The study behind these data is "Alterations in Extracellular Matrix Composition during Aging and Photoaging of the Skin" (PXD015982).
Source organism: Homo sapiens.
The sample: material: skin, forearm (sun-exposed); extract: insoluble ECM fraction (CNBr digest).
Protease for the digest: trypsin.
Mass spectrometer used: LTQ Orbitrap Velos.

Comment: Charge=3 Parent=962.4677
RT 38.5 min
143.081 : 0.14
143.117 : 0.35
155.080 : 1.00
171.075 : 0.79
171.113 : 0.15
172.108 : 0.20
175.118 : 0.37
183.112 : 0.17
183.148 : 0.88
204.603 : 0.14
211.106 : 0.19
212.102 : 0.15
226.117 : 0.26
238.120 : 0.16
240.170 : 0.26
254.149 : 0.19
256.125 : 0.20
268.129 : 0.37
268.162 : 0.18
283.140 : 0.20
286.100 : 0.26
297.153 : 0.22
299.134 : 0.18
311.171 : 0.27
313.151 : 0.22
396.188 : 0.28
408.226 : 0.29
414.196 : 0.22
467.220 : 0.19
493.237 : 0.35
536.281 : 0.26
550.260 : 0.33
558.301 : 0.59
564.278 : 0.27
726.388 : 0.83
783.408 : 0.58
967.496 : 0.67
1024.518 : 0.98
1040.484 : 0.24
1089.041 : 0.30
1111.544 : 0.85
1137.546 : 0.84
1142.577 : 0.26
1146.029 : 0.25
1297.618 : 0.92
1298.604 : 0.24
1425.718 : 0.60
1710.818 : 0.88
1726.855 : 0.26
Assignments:
y1 175.118
y6 558.301
y8 726.388
y9 783.408
y11 967.496
y12 1024.518
y13 1111.544
y15 1297.618
y16 1425.718
y19 1710.818
y24++ 1040.484
b2 171.113
y30-H2O++ 1298.604
b3-H2O 254.149
b4-H2O 311.171
b5-H2O 408.226
a2 143.117
int. P(+15.99)G-CO 143.081
int. GP 155.080
int. P(+15.99)G 171.075
int. PP(+15.99)-CO 183.112
int. PP(+15.99) 211.106
int. GPA 226.117
int. GPP(+15.99) 268.129
int. GPAG 283.140
int. GP(+15.99)AG 299.134
int. P(+15.99)AGA 313.151
int. P(+15.99)GDK 414.196
Rank 1: GLTGPIGPP(+15.99)GP(+15.99)AGAP(+15.99)GDKGESGPSGPAGPTGAR (0.20); or GLTGP(+15.99)IGPP(+15.99)GPAGAP(+15.99)GDKGESGPSGPAGPTGAR (0.05)
Too few site-determining ions to place the modification firmly.